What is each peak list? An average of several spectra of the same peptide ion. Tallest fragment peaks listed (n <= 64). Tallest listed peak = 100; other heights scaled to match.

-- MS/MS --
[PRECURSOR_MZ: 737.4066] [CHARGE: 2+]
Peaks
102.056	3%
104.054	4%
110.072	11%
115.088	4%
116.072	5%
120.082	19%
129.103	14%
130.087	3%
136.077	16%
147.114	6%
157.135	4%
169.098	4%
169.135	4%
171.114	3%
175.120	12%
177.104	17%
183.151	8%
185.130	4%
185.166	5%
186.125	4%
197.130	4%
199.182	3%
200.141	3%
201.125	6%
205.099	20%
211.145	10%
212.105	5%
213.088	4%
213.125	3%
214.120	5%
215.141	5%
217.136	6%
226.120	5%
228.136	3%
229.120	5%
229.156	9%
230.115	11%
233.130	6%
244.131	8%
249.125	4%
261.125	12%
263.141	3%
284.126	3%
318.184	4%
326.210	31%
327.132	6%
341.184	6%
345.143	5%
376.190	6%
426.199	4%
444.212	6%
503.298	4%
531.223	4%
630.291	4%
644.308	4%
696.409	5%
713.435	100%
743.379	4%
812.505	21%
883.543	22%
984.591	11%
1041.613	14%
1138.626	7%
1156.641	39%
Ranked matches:
1) GFIN(deam)GTAVPLSQLR	99%
PTMs: deamidation on N4 | Elemental formula: C66H108N18O20 | Monoisotopic mass: 1472.7987 Da | Explained intensity: 62% | Source protein: DNA repair protein RecN (recN, P05824) | Organism: Escherichia coli | Order taken from the database: G1-F2, P9-L10, S11-L13
Peaks accounted for: {"120.082": "imm F", "169.135": "internal VP-CO", "171.114": "internal AV", "175.120": "y1+", "177.104": "a2+", "183.151": "internal PL-CO", "197.130": "internal VP", "201.125": "internal LS", "205.099": "b2+", "211.145": "internal PL", "212.105": "internal GTA-H2O", "229.120": "internal IN(deam)", "230.115": "internal GTA", "318.184": "b3+", "345.143": "internal N(deam)GTA", "376.190": "internal FIN(deam)", "503.298": "y4+", "644.308": "b7-H2O+", "696.409": "y6-NH3+", "713.435": "y6+", "743.379": "b8-H2O+", "812.505": "y7+", "883.543": "y8+", "984.591": "y9+", "1041.613": "y10+", "1138.626": "y11-H2O+", "1156.641": "y11+"}

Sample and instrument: The sample analysed here came from Escherichia coli. Ions fragmented via HCD.